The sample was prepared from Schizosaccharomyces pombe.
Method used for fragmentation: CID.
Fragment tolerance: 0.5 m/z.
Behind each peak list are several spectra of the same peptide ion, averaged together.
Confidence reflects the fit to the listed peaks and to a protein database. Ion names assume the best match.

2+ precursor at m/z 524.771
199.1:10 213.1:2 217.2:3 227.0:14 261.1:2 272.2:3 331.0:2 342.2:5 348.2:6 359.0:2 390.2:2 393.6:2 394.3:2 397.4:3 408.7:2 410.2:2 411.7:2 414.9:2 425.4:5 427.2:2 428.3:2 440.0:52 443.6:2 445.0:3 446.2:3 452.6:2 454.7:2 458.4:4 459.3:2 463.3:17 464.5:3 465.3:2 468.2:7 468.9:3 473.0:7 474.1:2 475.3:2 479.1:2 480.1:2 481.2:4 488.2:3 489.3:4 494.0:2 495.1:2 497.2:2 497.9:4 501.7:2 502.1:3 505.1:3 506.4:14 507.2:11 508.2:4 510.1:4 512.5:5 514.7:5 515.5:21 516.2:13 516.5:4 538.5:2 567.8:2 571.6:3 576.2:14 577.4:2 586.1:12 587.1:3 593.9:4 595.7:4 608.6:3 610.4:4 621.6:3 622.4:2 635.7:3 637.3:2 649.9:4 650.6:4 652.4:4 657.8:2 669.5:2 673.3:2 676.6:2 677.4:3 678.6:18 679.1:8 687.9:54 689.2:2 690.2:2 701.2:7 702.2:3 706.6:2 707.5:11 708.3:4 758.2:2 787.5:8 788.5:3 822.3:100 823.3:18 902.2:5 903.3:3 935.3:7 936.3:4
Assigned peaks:
348.2  y3
463.3  y4
576.2  y5
707.5  y6
822.3  y7
935.3  y8
227.0  b2
342.2  b3
586.1  b5
701.2  b6
902.2  b8
689.2  y6-H2O
199.1  a2
515.5  precursor-H2O++
587.1  b5 isotope
702.2  b6 isotope
823.3  y7 isotope
936.3  y8 isotope
Top candidate: LLDMLDSNK (near certain, 99%)
Formula: C44H77N11O16S
Theoretical neutral mass: 1047.5270 Da
Matched intensity: 40%
Bonds covered: 7 of 8
Protein: ATP-dependent RNA helicase dbp2 (dbp2, P24782)
Residues: 256-264
Residues the ladder does not order: S7-N8